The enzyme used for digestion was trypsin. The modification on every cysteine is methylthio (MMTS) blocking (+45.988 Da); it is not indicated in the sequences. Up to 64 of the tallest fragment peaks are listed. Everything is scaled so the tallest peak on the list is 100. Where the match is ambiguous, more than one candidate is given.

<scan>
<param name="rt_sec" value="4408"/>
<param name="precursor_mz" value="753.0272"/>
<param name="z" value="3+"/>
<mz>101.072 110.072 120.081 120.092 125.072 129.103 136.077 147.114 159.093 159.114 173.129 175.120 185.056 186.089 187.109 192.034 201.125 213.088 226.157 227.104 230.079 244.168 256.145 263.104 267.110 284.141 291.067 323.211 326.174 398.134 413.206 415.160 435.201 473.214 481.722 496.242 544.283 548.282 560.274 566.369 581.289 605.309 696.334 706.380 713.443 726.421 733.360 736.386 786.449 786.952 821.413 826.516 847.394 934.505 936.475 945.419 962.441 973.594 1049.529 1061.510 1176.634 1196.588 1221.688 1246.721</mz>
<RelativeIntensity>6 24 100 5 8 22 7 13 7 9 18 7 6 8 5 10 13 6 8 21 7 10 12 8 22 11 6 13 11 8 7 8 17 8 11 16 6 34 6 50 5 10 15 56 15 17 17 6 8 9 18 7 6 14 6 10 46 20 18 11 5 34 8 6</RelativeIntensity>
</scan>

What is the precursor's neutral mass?
It comes to 2256.060 Da, via (m/z − 1.00728) × 3.

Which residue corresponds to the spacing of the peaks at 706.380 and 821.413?
The residue mass of aspartate (D) is 115.027, which matches the gap of 115.033.

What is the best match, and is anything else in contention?
HEPALGQNDVFDLDPLSFDK
How sure: 0.99
Also possible: none

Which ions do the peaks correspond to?
147.114 (y1) | 496.242 (y4) | 706.380 (y6) | 821.413 (y7) | 934.505 (y8) | 1049.529 (y9) | 1196.588 (y10) | 267.110 (b2) | 435.201 (b4) | 548.282 (b5) | 605.309 (b6) | 733.360 (b7) | 962.441 (b9) | 481.722 (b9++) | 1061.510 (b10) | 129.103 (y1-H2O) | 945.419 (b9-NH3) | 473.214 (b9-NH3++) | 173.129 (int(LS-CO)) | 186.089 (int(GQ)) | 201.125 (int(LS)) | 213.088 (int(DP)) | 227.104 (int(EP)) | 230.079 (int(ND)) | 263.104 (int(FD)) | 326.174 (int(LDP)) | 413.206 (int(DPLS)) | 415.160 (int(GQND)) | 560.274 (int(PLSFD)) | 101.072 (immonium Q) | 110.072 (immonium H) | 120.081 (immonium F)